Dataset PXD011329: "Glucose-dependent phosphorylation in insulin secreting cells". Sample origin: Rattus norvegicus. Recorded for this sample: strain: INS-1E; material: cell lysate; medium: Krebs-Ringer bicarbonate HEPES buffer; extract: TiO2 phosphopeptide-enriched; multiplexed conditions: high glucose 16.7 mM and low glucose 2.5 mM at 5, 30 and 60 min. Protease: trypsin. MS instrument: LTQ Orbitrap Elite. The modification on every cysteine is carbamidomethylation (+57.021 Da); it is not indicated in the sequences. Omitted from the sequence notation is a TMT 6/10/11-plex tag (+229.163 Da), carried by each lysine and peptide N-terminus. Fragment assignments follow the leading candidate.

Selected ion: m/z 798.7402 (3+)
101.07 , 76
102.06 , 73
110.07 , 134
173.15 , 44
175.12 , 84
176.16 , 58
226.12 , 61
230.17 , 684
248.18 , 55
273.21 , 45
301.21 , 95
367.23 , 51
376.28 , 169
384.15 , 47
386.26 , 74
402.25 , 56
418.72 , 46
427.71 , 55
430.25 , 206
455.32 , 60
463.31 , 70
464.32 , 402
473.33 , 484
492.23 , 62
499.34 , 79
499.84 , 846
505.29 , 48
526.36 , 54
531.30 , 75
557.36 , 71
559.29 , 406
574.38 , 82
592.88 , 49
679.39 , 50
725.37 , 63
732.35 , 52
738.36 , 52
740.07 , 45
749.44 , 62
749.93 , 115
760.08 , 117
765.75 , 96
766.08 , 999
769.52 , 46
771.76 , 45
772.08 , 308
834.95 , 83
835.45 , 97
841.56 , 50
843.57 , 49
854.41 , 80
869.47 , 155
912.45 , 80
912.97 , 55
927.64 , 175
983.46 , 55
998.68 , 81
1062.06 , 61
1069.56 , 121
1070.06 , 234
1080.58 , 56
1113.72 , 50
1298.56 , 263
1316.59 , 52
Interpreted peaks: immonium E = 102.06, tag ion = 230.17, a1 = 273.21, b1 = 301.21, y1 = 376.28, a2 = 402.25, b2 = 430.25, y2-H2O = 455.32, y4^2 = 464.32, y2 = 473.33, y5^2 = 499.84, int. APK = 526.36, a3 = 531.30, y6^2 = 557.36, b3 = 559.29, y7^2 = 592.88, b5-H3PO4 = 725.37, precursor-H3PO4^3 = 766.08, b6-H3PO4 = 854.41, y12-H3PO4^2 = 869.47, b13-H3PO4^2 = 912.45, y4 = 927.64, y5 = 998.68, b10-H3PO4 = 1298.56
Best match: AEEPS[Phospho]EEEADAPKPK - 0.99
Formula: C92[13C]12H168N20[15N]3O38P
Calculated mass: 2393.1972 Da
Mass error: +0.7 ppm
Measured neutral mass: 2393.199 Da
Order not fixed by the main ion series: P4-E8, P12-K13